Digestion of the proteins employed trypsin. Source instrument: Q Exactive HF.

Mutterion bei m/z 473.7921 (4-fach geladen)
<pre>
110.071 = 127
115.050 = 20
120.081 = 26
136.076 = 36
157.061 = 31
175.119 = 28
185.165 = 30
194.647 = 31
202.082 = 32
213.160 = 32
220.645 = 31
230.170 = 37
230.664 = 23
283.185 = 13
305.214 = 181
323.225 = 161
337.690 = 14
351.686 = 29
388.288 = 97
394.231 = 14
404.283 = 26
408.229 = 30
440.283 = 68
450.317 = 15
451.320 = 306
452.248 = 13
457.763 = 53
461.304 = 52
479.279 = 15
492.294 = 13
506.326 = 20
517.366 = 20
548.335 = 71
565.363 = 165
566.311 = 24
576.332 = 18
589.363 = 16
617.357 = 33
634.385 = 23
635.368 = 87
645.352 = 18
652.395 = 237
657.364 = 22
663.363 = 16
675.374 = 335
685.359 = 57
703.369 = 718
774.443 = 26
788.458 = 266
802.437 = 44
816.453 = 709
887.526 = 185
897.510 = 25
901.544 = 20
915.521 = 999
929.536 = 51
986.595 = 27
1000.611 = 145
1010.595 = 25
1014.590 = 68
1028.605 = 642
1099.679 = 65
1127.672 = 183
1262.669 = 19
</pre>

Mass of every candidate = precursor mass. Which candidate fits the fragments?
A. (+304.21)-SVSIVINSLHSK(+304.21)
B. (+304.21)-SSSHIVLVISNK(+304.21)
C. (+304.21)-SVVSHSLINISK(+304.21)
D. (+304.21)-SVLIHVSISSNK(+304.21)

Option: B; peptide: (+304.21)-SSSHIVLVISNK(+304.21). Count of matched b and y ions: 1 for A, 11 for B, 3 for C and 4 for D.

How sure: secure
Fragment assignments:
mz,ion
110.071,H immonium
185.165,int IV-CO
202.082,int SN
213.160,int IV
283.185,y(2)^2+
305.214,cleaved tag
451.320,y(1)
479.279,b(2)
548.335,y(2)-NH3
565.363,y(2)
566.311,b(3)
634.385,y(3)-H2O
635.368,y(3)-NH3
652.395,y(3)
675.374,a(4)
685.359,b(4)-H2O
703.369,b(4)
788.458,a(5)
816.453,b(5)
887.526,a(6)
897.510,b(6)-H2O
915.521,b(6)
1000.611,a(7)
1010.595,b(7)-H2O
1028.605,b(7)
1099.679,a(8)
1127.672,b(8)